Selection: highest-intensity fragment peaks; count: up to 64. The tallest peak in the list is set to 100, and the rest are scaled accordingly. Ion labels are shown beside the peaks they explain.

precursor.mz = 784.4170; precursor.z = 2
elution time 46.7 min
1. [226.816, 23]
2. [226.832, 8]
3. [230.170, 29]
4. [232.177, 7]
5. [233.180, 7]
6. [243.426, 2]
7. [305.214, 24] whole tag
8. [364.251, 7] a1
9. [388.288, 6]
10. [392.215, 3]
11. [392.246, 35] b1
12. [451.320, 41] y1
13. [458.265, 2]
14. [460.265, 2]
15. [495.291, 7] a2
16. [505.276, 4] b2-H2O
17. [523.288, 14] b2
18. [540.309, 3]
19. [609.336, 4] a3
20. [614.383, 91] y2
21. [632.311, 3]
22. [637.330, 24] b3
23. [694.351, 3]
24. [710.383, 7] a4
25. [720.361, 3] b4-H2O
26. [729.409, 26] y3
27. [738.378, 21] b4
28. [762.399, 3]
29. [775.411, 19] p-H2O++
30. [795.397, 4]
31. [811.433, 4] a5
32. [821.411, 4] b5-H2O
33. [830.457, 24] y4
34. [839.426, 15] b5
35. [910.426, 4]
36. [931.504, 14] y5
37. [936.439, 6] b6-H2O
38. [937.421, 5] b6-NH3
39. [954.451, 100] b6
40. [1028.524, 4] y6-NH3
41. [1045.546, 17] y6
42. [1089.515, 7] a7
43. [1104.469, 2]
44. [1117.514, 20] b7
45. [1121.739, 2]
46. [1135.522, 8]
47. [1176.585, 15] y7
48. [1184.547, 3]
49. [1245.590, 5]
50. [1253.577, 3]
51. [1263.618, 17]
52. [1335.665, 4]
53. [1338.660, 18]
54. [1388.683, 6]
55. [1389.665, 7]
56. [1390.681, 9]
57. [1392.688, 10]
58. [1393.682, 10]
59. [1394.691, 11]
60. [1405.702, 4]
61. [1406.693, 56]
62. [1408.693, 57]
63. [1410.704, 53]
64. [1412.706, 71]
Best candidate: [+304.2071]-SMNTTDYK[+304.2071]
Match probability: 99%
Chemical formula: C55[13C]14H112N12[15N]4O22S | Error: -0.9 ppm | Bond coverage: 7 of 7 | From protein: NolG efflux transporter (B9G79_10045, A0A1Z3N8S7) | Location: 629-636 | Organism: Bdellovibrio bacteriovorus | Observed mass: 1566.819 Da | Order taken from the database: none

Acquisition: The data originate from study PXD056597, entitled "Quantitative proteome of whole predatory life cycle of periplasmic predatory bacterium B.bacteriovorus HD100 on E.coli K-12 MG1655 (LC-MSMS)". This sample is of Bdellovibrio bacteriovorus HD100 origin. The protease used was trypsin. The experiment used Orbitrap Fusion Lumos as its mass spectrometer.